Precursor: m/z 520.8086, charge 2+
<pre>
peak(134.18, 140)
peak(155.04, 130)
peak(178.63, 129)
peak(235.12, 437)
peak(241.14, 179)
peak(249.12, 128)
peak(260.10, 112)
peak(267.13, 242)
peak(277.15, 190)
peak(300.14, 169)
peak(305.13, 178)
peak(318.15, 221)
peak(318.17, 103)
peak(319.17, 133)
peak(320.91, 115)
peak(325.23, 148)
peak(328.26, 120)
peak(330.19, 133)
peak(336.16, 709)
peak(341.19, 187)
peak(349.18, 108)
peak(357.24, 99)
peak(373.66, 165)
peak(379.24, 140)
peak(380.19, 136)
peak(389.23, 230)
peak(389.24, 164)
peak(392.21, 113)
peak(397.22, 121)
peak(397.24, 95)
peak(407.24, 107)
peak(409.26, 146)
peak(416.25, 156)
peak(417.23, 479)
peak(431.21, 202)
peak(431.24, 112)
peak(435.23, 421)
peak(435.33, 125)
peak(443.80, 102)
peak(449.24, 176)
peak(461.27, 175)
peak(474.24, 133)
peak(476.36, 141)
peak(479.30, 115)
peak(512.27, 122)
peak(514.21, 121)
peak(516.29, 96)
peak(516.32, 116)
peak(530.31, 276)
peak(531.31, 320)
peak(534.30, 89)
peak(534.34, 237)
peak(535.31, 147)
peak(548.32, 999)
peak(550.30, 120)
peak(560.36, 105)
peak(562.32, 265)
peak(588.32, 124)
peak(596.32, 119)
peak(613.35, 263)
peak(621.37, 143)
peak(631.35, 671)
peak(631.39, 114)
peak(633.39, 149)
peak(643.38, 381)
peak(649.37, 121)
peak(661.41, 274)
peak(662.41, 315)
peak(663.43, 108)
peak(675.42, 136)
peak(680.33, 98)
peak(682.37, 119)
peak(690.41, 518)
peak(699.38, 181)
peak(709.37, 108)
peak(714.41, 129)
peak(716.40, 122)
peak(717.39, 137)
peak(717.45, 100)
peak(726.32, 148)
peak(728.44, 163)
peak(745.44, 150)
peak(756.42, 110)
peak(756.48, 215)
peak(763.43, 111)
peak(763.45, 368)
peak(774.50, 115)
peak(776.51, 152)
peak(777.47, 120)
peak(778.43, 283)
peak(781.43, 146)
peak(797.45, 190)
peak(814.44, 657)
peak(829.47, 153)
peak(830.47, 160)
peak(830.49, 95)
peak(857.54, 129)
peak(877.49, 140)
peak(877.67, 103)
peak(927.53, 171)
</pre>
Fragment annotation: 267.13 is y2 +TF; 717.39 is y6; 814.44 is y7 +P; 927.53 is y8 +I; 562.32 is b5; 661.41 is b6 +V; 774.50 is b7 +L; 461.27 is y4-H2O; 699.38 is y6-H2O; 643.38 is b6-H2O; 756.48 is b7-H2O; 857.54 is b8-H2O; 534.34 is a5
Proposed peptide: LIPHTVLTF [high, 99%]
Modified residues: none; Calculated mass: 1039.6066 Da; Error: -3.8 ppm; Intensity explained: 17%; Bonds covered: 6 of 8; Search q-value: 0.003; Species: Homo sapiens; Precursor neutral mass: 1039.603 Da; Specificity: one end was not made by the enzyme; Residues whose order the peaks leave open: H4-T5, T8-F9

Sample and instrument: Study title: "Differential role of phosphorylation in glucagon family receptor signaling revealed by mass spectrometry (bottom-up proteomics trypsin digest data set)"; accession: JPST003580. Source species: Homo sapiens. Sample details: strain: FreeStyle 293-F; material: cells; treatment: glucagon (1-29); dose: 1 µM; time: 10 min. Protein cleavage by trypsin.